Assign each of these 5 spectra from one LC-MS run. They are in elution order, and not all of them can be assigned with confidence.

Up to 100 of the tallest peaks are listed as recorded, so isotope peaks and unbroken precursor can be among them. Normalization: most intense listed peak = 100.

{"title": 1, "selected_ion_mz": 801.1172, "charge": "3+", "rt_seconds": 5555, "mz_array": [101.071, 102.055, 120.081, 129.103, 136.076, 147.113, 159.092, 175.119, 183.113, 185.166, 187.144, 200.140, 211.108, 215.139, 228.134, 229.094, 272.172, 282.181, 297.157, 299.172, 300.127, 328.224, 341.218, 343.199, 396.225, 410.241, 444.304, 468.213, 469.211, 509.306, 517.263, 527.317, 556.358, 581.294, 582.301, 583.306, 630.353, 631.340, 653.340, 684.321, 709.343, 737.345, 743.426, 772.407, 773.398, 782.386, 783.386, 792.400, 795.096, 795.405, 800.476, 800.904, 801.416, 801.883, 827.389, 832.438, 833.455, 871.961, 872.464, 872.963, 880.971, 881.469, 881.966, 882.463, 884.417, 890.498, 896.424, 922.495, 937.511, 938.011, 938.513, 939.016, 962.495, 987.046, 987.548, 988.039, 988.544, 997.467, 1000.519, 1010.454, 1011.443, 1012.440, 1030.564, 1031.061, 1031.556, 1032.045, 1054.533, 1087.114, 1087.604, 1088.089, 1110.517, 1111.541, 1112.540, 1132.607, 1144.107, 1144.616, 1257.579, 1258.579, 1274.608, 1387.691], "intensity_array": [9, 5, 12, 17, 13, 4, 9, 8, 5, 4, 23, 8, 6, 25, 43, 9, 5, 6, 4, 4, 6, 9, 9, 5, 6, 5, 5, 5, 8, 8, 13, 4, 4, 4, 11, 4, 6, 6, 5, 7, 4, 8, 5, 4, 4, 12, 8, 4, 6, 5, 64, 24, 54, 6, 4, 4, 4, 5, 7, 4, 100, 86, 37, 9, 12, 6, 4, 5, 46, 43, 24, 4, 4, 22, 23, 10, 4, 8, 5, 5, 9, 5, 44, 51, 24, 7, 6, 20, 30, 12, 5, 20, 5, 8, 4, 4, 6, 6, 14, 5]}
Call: LNLSVLPTTTIGSFPQTADLRR as its M+1 isotope
Conf.: 90%
Modified residues: none | Bonds covered: 9 of 21 | Precursor neutral mass: 2400.330 Da (M+1 peak)
Explained peaks:
ion	m/z
Imm-Q	101.071
Imm-F	120.081
y1	175.119
TI-CO internal	187.144
a2	200.140
b2-NH3	211.108
TI internal	215.139
b2	228.134
b3	341.218
b4-H2O	410.241
y3	444.304
b5-H2O	509.306
b5	527.317
y14-NH3^2	773.398
prec-NH3^3	795.096
y15^2	832.438
y16-H2O^2	871.961
y16-NH3^2	872.464
y16-NH3^2+i	872.963
y16^2	880.971
y16^2+i	881.469
y16^2+2i	881.966
y16^2+3i	882.463
y17^2	937.511
y17^2+i	938.011
y17^2+2i	938.513
y17^2+3i	939.016
y18^2	987.046
y18^2+i	987.548
y19^2	1030.564
y19^2+i	1031.061
y19^2+2i	1031.556
y20^2	1087.114
y21^2	1144.107
y21^2+i	1144.616

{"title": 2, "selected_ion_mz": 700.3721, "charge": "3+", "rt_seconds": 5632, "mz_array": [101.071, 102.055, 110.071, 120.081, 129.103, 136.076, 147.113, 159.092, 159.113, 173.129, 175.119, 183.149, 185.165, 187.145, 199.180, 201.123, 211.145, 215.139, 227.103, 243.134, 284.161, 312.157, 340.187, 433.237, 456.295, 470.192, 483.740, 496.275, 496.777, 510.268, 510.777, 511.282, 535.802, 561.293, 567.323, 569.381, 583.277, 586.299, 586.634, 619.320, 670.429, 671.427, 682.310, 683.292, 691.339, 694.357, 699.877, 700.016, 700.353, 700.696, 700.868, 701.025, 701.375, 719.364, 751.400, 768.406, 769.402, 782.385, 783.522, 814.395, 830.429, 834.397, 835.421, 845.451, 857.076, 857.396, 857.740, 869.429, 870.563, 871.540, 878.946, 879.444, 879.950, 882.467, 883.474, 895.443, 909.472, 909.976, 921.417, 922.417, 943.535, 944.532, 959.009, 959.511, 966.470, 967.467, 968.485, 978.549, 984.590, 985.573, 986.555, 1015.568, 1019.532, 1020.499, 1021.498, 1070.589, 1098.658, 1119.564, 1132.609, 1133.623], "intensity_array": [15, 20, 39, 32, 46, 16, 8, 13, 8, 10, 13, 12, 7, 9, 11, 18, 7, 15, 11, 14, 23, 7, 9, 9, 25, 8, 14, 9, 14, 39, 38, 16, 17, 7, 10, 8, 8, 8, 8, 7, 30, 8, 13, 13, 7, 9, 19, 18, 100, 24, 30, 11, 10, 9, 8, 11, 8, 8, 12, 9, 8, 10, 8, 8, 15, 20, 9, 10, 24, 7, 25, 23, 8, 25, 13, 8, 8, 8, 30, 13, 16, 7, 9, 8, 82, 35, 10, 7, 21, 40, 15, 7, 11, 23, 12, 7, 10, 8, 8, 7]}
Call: IESVPELPLVVSDSAEGVEK as its M+2 isotope
Conf.: 90%
Modified residues: none | Bonds covered: 9 of 19 | Precursor neutral mass: 2098.094 Da (M+2 peak)
Explained peaks:
ion	m/z
Imm-E	102.055
y1-H2O	129.103
y1	147.113
a2	215.139
b2	243.134
b3-H2O	312.157
y5	561.293
y7	719.364
b7	768.406
y8	834.397
y9	921.417
y9+i	922.417
b9	978.549
y10	1020.499
y10+i	1021.498
y11	1119.564

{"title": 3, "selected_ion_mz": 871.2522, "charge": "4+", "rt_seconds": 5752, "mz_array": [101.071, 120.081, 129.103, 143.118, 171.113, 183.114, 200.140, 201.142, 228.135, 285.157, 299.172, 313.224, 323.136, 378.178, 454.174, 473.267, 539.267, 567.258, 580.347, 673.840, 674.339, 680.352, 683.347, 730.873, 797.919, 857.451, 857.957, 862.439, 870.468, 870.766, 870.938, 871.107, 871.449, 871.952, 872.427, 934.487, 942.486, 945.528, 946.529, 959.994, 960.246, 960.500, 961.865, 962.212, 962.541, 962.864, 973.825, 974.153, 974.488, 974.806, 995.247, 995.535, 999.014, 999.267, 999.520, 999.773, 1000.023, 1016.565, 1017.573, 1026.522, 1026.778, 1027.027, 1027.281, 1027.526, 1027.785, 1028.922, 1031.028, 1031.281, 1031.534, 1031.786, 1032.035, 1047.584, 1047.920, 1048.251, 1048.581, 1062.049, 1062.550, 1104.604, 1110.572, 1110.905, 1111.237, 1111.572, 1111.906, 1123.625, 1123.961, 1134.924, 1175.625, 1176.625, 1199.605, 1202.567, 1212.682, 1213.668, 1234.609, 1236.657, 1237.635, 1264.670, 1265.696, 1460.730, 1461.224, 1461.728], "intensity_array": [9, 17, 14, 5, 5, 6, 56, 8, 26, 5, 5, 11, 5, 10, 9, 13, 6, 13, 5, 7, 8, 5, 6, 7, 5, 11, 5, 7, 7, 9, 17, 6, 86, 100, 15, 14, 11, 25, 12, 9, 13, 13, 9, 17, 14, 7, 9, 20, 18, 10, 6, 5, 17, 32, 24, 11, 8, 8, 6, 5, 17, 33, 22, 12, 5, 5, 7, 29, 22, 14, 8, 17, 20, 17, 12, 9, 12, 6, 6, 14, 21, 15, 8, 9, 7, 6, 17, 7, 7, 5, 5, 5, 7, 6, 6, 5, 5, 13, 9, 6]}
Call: IGGIGTVPVGRVETGVLKPGMVVTFAPTGLTTEVK as its M+1 isotope
Conf.: 90%
Modified residues: none | Bonds covered: 8 of 34 | Precursor neutral mass: 3480.980 Da (M+1 peak)
Explained peaks:
ion	m/z
Imm-F	120.081
y1-H2O	129.103
a2	143.118
b2	171.113
a3	200.140
a3+i	201.142
b3	228.135
GGIG internal	285.157
y9^2	473.267
b7-H2O	580.347
y9	945.528
y9+i	946.529
y28^3	961.865
y10	1016.565
y10+i	1017.573
y31^3	1047.584
y31^3+i	1047.920
y31^3+2i	1048.251
y31^3+3i	1048.581
y22^2	1123.625
y12	1264.670

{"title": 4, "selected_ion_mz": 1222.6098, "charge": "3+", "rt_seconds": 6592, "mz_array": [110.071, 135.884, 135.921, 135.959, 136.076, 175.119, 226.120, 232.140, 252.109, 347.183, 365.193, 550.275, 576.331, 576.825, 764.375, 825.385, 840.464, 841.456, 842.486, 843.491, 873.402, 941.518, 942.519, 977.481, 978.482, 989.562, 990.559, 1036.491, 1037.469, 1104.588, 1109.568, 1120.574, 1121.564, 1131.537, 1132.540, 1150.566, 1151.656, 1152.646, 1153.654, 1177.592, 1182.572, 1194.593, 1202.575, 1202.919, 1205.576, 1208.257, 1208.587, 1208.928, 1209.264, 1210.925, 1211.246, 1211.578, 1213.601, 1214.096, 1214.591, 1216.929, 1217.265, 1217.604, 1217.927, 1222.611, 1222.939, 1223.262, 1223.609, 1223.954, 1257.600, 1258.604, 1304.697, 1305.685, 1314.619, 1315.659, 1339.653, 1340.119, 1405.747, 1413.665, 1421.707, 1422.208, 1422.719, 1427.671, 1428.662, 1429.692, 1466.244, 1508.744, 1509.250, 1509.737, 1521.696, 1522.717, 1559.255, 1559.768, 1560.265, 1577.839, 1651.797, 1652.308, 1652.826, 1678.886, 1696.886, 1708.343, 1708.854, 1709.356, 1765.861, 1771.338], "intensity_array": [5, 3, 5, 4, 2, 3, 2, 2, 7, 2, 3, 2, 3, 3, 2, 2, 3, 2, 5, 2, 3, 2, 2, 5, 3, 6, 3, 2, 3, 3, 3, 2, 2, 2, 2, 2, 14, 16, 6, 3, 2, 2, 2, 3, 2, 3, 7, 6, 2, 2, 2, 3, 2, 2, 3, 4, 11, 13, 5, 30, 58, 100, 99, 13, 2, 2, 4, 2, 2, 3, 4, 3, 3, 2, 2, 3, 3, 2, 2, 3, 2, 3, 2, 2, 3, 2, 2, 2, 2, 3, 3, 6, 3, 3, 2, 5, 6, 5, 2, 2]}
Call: HAGDLGNVNVGDDGTVSFTITDSQ[+0.9840]IPLTGPNNIIGR
Conf.: 35%
Could also be: HAGDLGNVNVGDDGTVSFTITDSQIPLTGPNNIIGR as its M+1 isotope (prob. 15%); HAGDLGNVNVGDDGTVSFTITDSQIPLTGPNN[+0.9840]IIGR (prob. 10%); HAGDLGNVNVGDDGTVSFTITDSQIPLTGPN[+0.9840]NIIGR (prob. 5%); something else (prob. 35%)
Precursor neutral mass: 3664.808 Da
Explained peaks, assuming the first:
ion	m/z
Imm-H	110.071
y1	175.119
y2	232.140
y11^2	576.331
b8	764.375
y8	840.464
y9	941.518
y9+i	942.519
b10	977.481
b10+i	978.482
y11	1151.656
prec-NH3^3	1216.929
prec-NH3^3+i	1217.265
prec-NH3^3+2i	1217.604
prec^3	1222.611
prec^3+i	1222.939
b28^2	1413.665
b16	1521.696
y15-H2O	1577.839
y16-H2O	1678.886
y16	1696.886

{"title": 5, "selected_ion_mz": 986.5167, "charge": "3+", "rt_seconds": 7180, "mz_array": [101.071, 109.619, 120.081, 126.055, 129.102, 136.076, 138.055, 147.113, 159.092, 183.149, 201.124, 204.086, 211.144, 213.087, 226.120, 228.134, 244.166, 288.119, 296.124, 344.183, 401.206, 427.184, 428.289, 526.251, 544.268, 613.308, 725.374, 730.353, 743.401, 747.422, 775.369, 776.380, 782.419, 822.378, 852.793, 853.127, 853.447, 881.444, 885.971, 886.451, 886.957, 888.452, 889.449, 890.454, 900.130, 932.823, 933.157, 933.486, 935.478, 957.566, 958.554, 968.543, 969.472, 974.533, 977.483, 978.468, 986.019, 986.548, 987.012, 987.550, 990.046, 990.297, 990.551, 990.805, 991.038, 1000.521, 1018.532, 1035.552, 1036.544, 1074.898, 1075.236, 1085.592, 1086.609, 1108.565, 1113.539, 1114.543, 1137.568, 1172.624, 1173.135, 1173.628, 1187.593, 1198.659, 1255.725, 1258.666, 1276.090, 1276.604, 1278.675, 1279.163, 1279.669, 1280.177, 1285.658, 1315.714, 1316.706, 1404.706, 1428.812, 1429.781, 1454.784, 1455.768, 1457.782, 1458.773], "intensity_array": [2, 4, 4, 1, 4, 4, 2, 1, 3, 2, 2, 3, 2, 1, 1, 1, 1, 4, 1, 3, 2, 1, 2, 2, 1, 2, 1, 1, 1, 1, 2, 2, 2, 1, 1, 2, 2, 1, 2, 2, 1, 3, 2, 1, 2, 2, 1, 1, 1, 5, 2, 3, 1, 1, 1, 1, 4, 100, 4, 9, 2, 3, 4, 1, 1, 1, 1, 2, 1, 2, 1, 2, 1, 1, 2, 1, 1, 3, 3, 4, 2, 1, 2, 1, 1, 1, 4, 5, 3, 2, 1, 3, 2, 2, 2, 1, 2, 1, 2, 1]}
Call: AFGDALEAIPMALAEN[+0.9840]SGLQPIETLSAVK
Conf.: 50%
Could also be: AFGDALEAIPMALAENSGLQ[+0.9840]PIETLSAVK (prob. 20%); AFGDALEAIPMALAENSGLQPIETLSAVK as its M+1 isotope (prob. 5%); something else (prob. 25%)
Precursor neutral mass: 2956.528 Da
Explained peaks, assuming the first:
ion	m/z
Imm-Q	101.071
Imm-F	120.081
y1-H2O	129.102
y1	147.113
y7	747.422
b8	775.369
y17^2	885.971
b9	888.452
b9+i	889.449
b9+2i	890.454
y9	957.566
y20^2	1035.552
b12	1187.593
y12	1255.725
y14	1457.782
y14+i	1458.773

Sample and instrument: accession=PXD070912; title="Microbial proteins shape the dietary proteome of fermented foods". Sample details: material: tempeh; extract: SDS lysate, S-Trap tryptic peptides. The protease here was trypsin. Spectra were acquired by HCD fragmentation; the instrument was Orbitrap Exploris 480.